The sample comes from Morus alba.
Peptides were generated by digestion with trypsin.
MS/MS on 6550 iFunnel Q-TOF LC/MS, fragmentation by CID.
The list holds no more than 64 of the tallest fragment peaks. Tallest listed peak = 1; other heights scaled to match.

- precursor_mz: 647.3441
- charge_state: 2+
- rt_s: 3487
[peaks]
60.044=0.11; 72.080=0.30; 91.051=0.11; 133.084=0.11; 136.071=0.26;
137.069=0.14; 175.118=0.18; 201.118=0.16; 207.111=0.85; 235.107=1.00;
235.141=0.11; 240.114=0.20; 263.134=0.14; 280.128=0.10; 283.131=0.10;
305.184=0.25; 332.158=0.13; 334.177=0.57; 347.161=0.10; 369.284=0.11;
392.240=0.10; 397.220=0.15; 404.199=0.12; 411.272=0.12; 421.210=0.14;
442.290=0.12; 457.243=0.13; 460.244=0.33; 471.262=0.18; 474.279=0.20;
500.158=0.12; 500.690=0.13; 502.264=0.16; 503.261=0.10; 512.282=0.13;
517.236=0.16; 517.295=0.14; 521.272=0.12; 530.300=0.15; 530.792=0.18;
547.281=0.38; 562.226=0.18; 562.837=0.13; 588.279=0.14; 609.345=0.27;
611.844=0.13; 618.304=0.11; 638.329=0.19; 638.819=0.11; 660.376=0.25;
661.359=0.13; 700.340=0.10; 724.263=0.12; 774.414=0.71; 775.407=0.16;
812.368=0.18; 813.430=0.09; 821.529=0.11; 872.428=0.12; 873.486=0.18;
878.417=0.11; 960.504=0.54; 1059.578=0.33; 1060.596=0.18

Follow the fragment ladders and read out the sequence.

The precursor sits at m/z 647.3441 with charge 2+, so the neutral mass is 1292.674 Da.

y series | from C-terminus | start H2O + H+ (19.018):
y1 175.118: +156.100 = R
y3 347.161: +172.043 = a gap that could be D + G
y4 460.244: +113.083 = L/I
y5 547.281: +87.037 = S
y6 660.376: +113.095 = L/I
y7 774.414: +114.038 = N
y8 873.486: +99.072 = V
y9 960.504: +87.018 = S
y10 1059.578: +99.074 = V
MH+ minus the last y ion: 234.10 = a gap that could be A + Y, or F + S, or H + P

Take a proton (1.007) as the start and read the b series from the N-terminus:
b2 235.107: +234.100 = a gap that could be A + Y, or F + S, or H + P
b3 334.177: +99.070 = V
b4 421.210: +87.033 = S

Reading, N- to C-terminus: {234.100}VSVNLSL{172.043}R (unresolved stretches are given as masses). L = Leu or Ile.

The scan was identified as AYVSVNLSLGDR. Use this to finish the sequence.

AY accounts for the 234.100 gap (calc. 234.100).
GD accounts for the 172.043 gap (calc. 172.048).
Whole peptide: calculated 1292.672 Da, measured 1292.674.

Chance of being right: 99%
Assigned peaks: y1+ +R = 175.118 | y3+ +GD = 347.161 | y4+ +L = 460.244 | y5+ +S = 547.281 | y6+ +L = 660.376 | y7+ +N = 774.414 | y8+ +V = 873.486 | y9+ +S = 960.504 | y10+ +V = 1059.578 | y10++ = 530.300 | b2+ +AY = 235.107 | b3+ +V = 334.177 | b4+ +S = 421.210 | b5-H2O+ = 502.264 | a2+ = 207.111 | parent-H2O++ = 638.329 | parent-NH3++ = 638.819 | Imm-S = 60.044 | Imm-V = 72.080